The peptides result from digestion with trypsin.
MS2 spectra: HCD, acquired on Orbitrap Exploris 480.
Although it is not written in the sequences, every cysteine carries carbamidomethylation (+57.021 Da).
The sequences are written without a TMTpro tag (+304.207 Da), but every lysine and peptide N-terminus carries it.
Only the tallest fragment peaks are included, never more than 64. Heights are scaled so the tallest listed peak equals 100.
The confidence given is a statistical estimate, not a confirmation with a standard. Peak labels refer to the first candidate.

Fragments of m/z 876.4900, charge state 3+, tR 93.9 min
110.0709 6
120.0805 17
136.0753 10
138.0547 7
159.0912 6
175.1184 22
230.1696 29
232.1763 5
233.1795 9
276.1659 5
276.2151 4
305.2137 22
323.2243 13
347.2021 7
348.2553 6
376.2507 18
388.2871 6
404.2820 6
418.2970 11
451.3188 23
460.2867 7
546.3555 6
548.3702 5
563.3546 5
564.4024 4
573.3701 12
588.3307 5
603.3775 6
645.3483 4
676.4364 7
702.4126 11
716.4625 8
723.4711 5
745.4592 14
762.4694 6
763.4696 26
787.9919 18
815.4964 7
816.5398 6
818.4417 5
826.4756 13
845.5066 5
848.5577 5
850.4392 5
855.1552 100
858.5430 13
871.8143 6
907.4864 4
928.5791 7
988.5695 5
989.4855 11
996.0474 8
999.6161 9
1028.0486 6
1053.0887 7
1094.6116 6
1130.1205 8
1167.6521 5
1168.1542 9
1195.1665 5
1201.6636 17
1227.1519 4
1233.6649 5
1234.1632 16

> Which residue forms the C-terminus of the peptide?
Residue: arginine (R).

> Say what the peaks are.
855.1552 parent-CH4SO+++, 305.2137 cleaved tag, 175.1184 y1+, 787.9919 y11++, 376.2507 b1+, 573.3701 y5+, 702.4126 y6+, 989.4855 b8-CH4SO+, 999.6161 y9+, 1168.1542 b17-H2O++ isotope, 716.4625 y10++, 347.2021 y3+, 928.5791 y8+, 1053.0887 y17++, 460.2867 y4+, 815.4964 y7+, 348.2553 a1+, 1028.0486 b14++, 988.5695 y16++, 845.5066 y12++, 1167.6521 b17-H2O++, 850.4392 b11++, 588.3307 b3-CH4SO+, 276.1659 y2+, 645.3483 b4-CH4SO+

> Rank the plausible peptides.
AM[Oxidation]EGAGTDE[Methyl]KALIEILATR
Est. probability: 85%
Also possible: AM[Oxidation]EGAGTD[Methyl]EKALIEILATR (confidence 5%)

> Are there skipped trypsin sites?
Cleavage was missed after K10, for a total of 1.

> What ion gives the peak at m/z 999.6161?
For m/z 999.6161, the assignment is y9+: the last 9 residues (ALIEILATR), charge 1+.

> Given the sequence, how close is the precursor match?
m/z (calc) = 876.4905; error = -0.6 ppm.